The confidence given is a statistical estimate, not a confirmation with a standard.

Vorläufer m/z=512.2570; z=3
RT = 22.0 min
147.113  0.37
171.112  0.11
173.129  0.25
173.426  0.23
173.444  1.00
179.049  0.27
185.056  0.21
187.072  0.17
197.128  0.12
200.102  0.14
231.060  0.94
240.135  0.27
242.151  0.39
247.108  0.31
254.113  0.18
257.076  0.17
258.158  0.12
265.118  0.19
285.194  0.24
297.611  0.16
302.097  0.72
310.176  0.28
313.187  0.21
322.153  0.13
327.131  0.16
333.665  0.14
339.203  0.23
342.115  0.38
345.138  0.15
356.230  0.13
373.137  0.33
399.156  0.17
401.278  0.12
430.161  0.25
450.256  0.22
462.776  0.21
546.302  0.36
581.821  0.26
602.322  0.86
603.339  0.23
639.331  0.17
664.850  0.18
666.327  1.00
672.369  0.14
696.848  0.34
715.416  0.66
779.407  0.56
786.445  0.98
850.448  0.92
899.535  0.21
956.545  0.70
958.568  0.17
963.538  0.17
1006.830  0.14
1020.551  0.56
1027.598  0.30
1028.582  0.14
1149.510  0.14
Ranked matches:
1) AADDAAGLAISEKM(+15.99)R (prob. 99%)
PTMs: oxidation on M14 | Chemical formula: C62H107N19O24S | Theoretical neutral mass: 1533.7457 Da | Mass error: +2.3 ppm | Share of listed intensity explained: 48% | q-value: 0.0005 | Organism: Clostridioides difficile | Stretches of unproven order: S11-E12, M14-R15
Identified fragments:
y2: 322.153
y3: 450.256
y5: 666.327
y5^2: 333.665
y6: 779.407
y7: 850.448
y8: 963.538
y9: 1020.551
y10^2: 546.302
y11^2: 581.821
y12^2: 639.331
y13^2: 696.848
b4: 373.137
y2-64: 258.158
y6-64: 715.416
y7-64: 786.445
y8-64: 899.535
y10-64: 1027.598
y13-64^2: 664.850
internal AAG: 200.102
internal AGL: 242.151
internal ADD: 302.097
internal AAGL: 313.187

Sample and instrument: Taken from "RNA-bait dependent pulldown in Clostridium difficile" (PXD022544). This one is from Clostridioides difficile 630. Bait RNAs coupled to adaptor-biotin streptavidin Dynabeads M-270; lysate applied, washed, eluted with LDS sample buffer; LC-MS/MS on Orbitrap Fusion. Conditions of this sample: strain: 630; material: cell lysate; extract: RNA-bait pull-down eluate (streptavidin beads). The digestion used trypsin. Which instrument and fragmentation? Orbitrap Fusion and HCD.